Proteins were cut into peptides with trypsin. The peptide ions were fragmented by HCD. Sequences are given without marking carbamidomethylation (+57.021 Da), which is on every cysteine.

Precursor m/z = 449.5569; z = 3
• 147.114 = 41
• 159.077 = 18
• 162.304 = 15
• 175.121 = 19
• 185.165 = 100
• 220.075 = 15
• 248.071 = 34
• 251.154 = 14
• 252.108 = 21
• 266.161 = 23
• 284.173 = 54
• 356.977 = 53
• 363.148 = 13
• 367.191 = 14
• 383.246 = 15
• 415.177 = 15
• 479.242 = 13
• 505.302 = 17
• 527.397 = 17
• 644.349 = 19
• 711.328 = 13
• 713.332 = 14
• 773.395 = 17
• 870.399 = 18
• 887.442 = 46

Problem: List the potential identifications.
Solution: VISCNENFVHK
Chance of being right: 0.99

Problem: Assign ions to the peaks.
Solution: y1 147.114, y2 284.173, y3 383.246, y5 644.349, y6 773.395, y7 887.442, y2-H2O 266.161, a2 185.165, int. SC-CO 220.075, int. SC 248.071

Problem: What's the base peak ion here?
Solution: The signal at m/z 185.165 corresponds to a2, namely the first 2 residues (VI), charge 1+, minus CO.

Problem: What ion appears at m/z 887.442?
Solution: At m/z 887.442 the ion is y7, which denotes the last 7 residues (NENFVHK), charge 1+.